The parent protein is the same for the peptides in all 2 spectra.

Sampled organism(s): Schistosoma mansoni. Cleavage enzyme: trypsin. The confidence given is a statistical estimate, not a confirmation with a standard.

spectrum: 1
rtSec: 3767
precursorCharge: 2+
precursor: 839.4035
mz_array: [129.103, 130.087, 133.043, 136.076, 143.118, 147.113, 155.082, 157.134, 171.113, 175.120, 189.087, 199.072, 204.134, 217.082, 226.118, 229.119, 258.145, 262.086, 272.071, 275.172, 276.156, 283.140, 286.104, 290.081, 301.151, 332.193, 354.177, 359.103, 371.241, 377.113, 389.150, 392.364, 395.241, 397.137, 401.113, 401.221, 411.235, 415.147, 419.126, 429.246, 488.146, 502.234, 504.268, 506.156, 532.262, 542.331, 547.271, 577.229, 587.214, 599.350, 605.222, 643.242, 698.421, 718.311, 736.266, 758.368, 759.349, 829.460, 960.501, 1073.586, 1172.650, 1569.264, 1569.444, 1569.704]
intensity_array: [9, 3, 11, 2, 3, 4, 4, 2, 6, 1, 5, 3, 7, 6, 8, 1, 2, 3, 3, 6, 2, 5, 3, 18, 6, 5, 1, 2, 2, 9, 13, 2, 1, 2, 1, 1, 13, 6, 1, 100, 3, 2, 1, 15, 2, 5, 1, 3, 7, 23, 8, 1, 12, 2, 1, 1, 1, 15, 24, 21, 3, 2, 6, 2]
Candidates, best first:
1. SEC[Carbamidomethyl]EVIMMVGLPGAGK (confident, 99%)
Ion assignments:
429.25	y_5+
960.50	y_10+
599.35	y_7+
1073.59	y_11+
290.08	int EC[Carbamidomethyl]
829.46	y_9+
506.16	b_4+
389.15	int C[Carbamidomethyl]EV
698.42	y_8+
133.04	imm C(cam)
129.10	y_1-H2O+
377.11	b_3+
226.12	int PGA
605.22	b_5+
587.21	b_5-H2O+
204.13	y_2+
217.08	b_2+
171.11	int GL
275.17	y_3+
332.19	y_4+
283.14	int PGAG
542.33	y_6+
189.09	a_2+
147.11	y_1+
155.08	int PG
577.23	a_5+
199.07	b_2-H2O+
272.07	int EC[Carbamidomethyl]-H2O
143.12	int GL-CO
130.09	y_1-NH3+
1172.65	y_12+
488.15	b_4-H2O+
262.09	int EC[Carbamidomethyl]-CO
258.15	y_3-NH3+
359.10	b_3-H2O+
718.31	b_6+
502.23	int C[Carbamidomethyl]EVI
401.11	int EC[Carbamidomethyl]E-H2O
229.12	int EV
401.22	int MVGL
419.13	int EC[Carbamidomethyl]E

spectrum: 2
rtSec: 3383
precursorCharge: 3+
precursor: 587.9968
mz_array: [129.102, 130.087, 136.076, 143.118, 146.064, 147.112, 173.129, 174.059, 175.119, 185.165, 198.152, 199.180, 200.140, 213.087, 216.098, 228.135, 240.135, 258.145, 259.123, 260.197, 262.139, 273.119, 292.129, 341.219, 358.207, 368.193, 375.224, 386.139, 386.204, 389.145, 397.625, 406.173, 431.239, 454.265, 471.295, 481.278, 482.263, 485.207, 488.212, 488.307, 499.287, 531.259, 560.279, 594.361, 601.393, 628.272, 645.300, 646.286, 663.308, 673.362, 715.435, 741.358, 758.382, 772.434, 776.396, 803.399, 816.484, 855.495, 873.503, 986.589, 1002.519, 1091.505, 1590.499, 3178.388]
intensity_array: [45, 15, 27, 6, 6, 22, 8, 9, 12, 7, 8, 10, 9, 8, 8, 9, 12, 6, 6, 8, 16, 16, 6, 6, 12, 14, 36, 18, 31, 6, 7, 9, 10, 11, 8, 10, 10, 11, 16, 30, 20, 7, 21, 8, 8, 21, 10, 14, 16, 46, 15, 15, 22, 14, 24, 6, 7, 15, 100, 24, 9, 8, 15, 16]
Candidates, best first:
1. EKQYNILGTNLILDK (confident, 99%)
Ion assignments:
873.50	y_8+
129.10	y_1-H2O+
375.22	y_3+
386.20	b_3+
488.31	y_4+
136.08	imm Y
986.59	y_9+
776.40	b_6+
147.11	y_1+
758.38	b_6-H2O+
663.31	b_5+
262.14	y_2+
273.12	int GTN
130.09	y_1-NH3+
855.50	y_8-H2O+
715.44	y_6+
368.19	b_3-H2O+
646.29	b_5-NH3+
240.14	b_2-H2O+
358.21	a_3+
645.30	b_5-H2O+
228.14	int NI
406.17	int QYN
200.14	int NI-CO
216.10	int TN
601.39	y_5+
531.26	b_4-H2O+
816.48	y_7+
258.15	b_2+
292.13	int QY
341.22	int NIL

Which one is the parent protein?
Uncharacterized protein (A0A5K4FCX7).

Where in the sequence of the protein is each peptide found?
SECEVIMMVGLPGAGK (383-398), EKQYNILGTNLILDK (411-425).

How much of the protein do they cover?
Coverage = 31/1369 residues = 2%.